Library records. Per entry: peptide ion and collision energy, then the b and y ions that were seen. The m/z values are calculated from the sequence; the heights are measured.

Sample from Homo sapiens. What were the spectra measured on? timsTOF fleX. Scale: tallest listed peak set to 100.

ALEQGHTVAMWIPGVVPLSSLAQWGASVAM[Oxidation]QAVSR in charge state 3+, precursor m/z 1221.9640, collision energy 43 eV
#1 '877.456','70' = y8
#2 '893.969','77' = b17++
#3 '950.511','72' = b18++
#4 '964.488','80' = y9
#5 '988.007','89' = y19++
#6 '1035.525','54' = y10
#7 '1037.541','41' = y20++
#8 '1037.543','53' = b20++
#9 '1092.547','16' = y11
#10 '1094.085','58' = b21++
#11 '1129.604','58' = b22++
#12 '1164.112','46' = y23++
#13 '1193.633','100' = b23++
#14 '1224.583','82' = b11

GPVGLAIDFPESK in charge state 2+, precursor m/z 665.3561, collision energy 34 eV
#1 '722.336','24' = y6
#2 '723.404','27' = b8
#3 '835.420','25' = y7
#4 '870.472','12' = b9
#5 '906.457','66' = y8
#6 '1019.541','61' = y9
#7 '1076.562','100' = y10
#8 '1096.567','43' = b11
#9 '1175.631','25' = y11
#10 '1272.683','10' = y12

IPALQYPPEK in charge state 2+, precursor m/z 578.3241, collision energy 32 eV
#1 '874.467','18' = y7
#2 '880.493','49' = b8
#3 '945.504','100' = y8
#4 '1009.535','75' = b9
#5 '1042.557','49' = y9

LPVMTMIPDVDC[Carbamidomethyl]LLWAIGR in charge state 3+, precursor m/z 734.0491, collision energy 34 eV
#1 '988.540','22' = y8
#2 '998.505','63' = b9
#3 '1097.573','100' = b10
#4 '1103.567','82' = y9

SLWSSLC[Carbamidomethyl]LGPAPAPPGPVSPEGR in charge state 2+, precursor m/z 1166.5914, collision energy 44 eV
#1 '644.336','8' = y6
#2 '895.463','22' = y9
#3 '947.466','26' = b8
#4 '992.516','100' = y10
#5 '1004.487','24' = b9
#6 '1063.553','39' = y11
#7 '1160.606','40' = y12

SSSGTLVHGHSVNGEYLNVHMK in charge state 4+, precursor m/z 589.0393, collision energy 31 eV
#1 '725.339','18' = b15++
#2 '764.372','41' = y13++
#3 '861.412','55' = y15++
#4 '863.413','14' = b17++
#5 '904.471','41' = y7
#6 '910.947','61' = y16++
#7 '920.435','17' = b18++
#8 '967.489','99' = y17++
#9 '1018.013','100' = y18++
#10 '1033.514','31' = y8
#11 '1090.535','56' = y9
#12 '1204.578','83' = y10

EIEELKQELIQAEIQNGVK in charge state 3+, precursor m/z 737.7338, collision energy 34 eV
#1 '501.219','18' = b4
#2 '712.885','23' = b12++
#3 '787.431','12' = y7
#4 '858.468','3' = y8
#5 '870.457','12' = b7
#6 '897.978','13' = b15++
#7 '920.512','16' = y16++
#8 '983.510','18' = b17++
#9 '985.034','16' = y17++
#10 '986.527','100' = y9
#11 '999.499','29' = b8
#12 '1041.576','8' = y18++
#13 '1099.611','14' = y10
#14 '1112.583','13' = b9
#15 '1225.667','7' = b10

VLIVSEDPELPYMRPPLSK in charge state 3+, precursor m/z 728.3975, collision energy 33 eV
#1 '836.424','19' = y14++
#2 '879.940','28' = y15++
#3 '929.474','100' = y16++
#4 '982.509','13' = b9
#5 '986.016','75' = y17++
#6 '991.539','24' = y8
#7 '1042.558','7' = y18++
#8 '1088.592','29' = y9
#9 '1095.593','3' = b10
#10 '1201.676','15' = y10